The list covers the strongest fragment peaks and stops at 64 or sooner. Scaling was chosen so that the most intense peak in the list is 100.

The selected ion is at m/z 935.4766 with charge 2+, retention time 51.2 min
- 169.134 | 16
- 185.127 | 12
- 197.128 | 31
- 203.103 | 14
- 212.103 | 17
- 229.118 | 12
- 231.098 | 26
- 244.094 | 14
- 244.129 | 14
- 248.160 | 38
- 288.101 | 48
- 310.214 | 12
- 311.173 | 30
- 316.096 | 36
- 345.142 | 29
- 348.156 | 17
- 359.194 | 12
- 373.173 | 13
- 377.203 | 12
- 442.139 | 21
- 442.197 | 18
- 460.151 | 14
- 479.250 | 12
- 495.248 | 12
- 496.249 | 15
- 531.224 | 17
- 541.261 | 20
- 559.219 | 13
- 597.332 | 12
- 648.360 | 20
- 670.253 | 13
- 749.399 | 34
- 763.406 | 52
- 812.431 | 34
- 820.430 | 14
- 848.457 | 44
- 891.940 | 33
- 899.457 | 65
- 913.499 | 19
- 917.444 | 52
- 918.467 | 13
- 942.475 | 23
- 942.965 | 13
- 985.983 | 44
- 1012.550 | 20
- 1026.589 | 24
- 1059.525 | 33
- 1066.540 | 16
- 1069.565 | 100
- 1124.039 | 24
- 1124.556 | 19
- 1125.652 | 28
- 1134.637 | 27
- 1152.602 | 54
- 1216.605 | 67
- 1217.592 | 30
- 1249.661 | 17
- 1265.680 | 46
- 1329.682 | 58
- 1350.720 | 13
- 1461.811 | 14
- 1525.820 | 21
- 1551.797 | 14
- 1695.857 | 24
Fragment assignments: y1 (185.127); a2 (203.103); b2 (231.098); int(PVI) (310.214); int(NPV) (311.173); b3 (345.142); b4 (442.197); b5 (541.261); y5 (597.332); y14++ (763.406); y7 (812.431); y15++ (820.430); y8 (899.457); y9 (1012.550); y10 (1069.565); y11-CH4SO (1152.602); y11 (1216.605); y12-CH4SO (1265.680); y12 (1329.682); y14-CH4SO (1461.811); y14 (1525.820)
Rank 1: TENPVIM(ox)GLSSQNGQLR(+10), 0.99
Chemical formula: C70[13C]6H130N20[15N]4O28S
Intensity explained: 43%
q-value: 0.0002
Order taken from the database: T1-E2, S11-Q12, N13-L16

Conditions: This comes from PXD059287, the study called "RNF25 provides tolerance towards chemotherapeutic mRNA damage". Biological source: Homo sapiens. Digest: trypsin. Instrument = Q Exactive Plus; fragmentation = HCD.